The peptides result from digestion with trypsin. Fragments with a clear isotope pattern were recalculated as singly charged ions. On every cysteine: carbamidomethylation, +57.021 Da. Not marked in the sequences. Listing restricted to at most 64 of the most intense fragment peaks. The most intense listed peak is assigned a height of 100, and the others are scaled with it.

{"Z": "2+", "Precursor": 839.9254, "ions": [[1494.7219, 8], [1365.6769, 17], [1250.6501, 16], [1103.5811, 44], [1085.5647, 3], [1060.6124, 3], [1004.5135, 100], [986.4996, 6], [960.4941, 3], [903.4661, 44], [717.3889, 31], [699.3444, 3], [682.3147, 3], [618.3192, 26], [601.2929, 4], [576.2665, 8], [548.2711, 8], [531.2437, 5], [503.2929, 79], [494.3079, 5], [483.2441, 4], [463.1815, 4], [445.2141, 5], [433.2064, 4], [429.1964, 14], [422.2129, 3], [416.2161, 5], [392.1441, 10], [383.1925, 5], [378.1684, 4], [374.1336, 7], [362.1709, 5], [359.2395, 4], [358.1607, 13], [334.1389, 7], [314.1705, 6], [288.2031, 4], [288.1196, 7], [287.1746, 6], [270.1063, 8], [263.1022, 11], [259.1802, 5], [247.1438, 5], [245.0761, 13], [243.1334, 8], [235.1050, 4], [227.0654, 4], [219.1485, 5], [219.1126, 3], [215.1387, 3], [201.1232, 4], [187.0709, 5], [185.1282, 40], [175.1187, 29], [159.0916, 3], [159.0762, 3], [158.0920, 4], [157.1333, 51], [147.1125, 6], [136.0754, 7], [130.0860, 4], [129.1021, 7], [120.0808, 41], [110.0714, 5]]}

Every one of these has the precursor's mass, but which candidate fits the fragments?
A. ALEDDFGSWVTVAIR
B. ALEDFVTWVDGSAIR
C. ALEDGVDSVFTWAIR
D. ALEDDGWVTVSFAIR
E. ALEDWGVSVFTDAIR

Answer: B (ALEDFVTWVDGSAIR). Matches among the b and y ions: 9 for A, 16 for B, 9 for C, 9 for D and 9 for E.

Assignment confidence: firm
Peak identities: 175.1187 (y1); 288.2031 (y2); 359.2395 (y3); 503.2929 (y5); 618.3192 (y6); 717.3889 (y7); 903.4661 (y8); 1004.5135 (y9); 1103.5811 (y10); 1250.6501 (y11); 1365.6769 (y12); 1494.7219 (y13); 185.1282 (b2); 314.1705 (b3); 429.1964 (b4); 576.2665 (b5); 158.0920 (y1-NH3); 601.2929 (y6-NH3); 986.4996 (y9-H2O); 1085.5647 (y10-H2O); 157.1333 (a2); 548.2711 (a5); 159.0762 (int(SA)); 201.1232 (int(VT)); 215.1387 (int(LE-CO)); 219.1485 (int(FV-CO)); 227.0654 (int(ED-H2O)); 235.1050 (int(DF-CO)); 243.1334 (int(LE)); 245.0761 (int(ED)); 247.1438 (int(FV)); 263.1022 (int(DF)); 358.1607 (int(LED)); 362.1709 (int(DFV)); 374.1336 (int(EDF-H2O)); 392.1441 (int(EDF)); 120.0808 (Imm-F); 159.0916 (Imm-W)